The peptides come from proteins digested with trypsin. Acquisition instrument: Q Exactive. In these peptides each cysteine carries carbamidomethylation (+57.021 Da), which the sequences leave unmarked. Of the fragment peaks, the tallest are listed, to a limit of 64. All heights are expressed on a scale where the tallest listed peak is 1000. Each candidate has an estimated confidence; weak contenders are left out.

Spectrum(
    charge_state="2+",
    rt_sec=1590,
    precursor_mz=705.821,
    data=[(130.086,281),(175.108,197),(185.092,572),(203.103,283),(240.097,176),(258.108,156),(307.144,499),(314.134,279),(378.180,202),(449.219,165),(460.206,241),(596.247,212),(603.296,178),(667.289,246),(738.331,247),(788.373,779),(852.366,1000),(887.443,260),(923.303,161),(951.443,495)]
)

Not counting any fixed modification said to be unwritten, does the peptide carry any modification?
Modified: yes (oxidation on M9).

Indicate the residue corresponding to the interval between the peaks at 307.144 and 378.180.
The gap comes to 71.036. The residue that fits is alanine (A), residue mass 71.037.

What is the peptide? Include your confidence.
TTEQVNAAM[Oxidation]AACK (prob. 0.99)

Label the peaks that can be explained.
  130.09 y_1-NH3+
  175.11 a_2+
  185.09 b_2-H2O+
  203.10 b_2+
  240.10 int(EQ-H2O)
  258.11 int(EQ)
  307.14 y_2+
  314.13 b_3-H2O+
  378.18 y_3+
  449.22 y_4+
  460.21 b_4+
  596.25 y_5+
  603.30 y_6-CH4SO+
  667.29 y_6+
  738.33 y_7+
  788.37 y_8-CH4SO+
  852.37 y_8+
  887.44 y_9-CH4SO+
  951.44 y_9+

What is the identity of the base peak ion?
It is y_8+ at m/z 852.366: the last 8 residues (NAAMAACK), charge 1+.

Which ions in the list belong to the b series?
b2 and b4.

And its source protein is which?
Pyrophosphate--fructose 6-phosphate 1-phosphotransferase subunit alpha (PFP-ALPHA, A0A3Q7GC67), residues 165 to 177; it is shared, with other genes numbering 1.

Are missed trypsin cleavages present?
The peptide contains none.